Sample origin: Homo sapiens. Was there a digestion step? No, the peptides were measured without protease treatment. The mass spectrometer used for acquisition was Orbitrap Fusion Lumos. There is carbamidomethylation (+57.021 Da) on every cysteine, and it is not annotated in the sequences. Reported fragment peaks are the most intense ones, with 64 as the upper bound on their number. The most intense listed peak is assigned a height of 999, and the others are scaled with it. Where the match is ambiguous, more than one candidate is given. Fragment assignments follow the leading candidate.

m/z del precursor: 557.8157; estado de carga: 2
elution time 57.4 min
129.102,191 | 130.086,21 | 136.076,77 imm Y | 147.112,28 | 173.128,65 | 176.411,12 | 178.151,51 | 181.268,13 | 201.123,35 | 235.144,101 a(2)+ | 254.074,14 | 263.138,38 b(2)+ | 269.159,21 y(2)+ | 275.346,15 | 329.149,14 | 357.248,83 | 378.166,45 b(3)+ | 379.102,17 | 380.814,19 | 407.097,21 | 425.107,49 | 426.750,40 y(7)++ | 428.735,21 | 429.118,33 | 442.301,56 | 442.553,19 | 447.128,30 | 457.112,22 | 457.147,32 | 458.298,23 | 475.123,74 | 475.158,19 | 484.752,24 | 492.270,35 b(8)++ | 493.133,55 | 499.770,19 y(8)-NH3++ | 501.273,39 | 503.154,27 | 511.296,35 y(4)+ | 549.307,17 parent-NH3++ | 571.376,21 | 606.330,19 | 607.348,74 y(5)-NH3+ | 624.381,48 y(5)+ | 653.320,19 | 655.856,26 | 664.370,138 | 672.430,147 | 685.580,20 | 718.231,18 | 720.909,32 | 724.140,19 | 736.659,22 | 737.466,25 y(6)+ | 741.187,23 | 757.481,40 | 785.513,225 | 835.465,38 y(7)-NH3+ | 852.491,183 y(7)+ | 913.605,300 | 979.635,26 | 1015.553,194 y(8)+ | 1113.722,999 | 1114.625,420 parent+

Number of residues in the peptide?
Number of residues: 9.

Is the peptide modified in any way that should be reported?
No modifications to list.

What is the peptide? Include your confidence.
VYDLLKNHL
Probability correct: 0.99

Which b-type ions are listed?
b2, b3 and b8.

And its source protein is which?
M-phase phosphoprotein 8 (MPHOSPH8, Q99549), residues 715 to 723.

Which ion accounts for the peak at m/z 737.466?
m/z: 737.466 | Ion: y(6)+ | Description: the last 6 residues (LLKNHL), charge 1+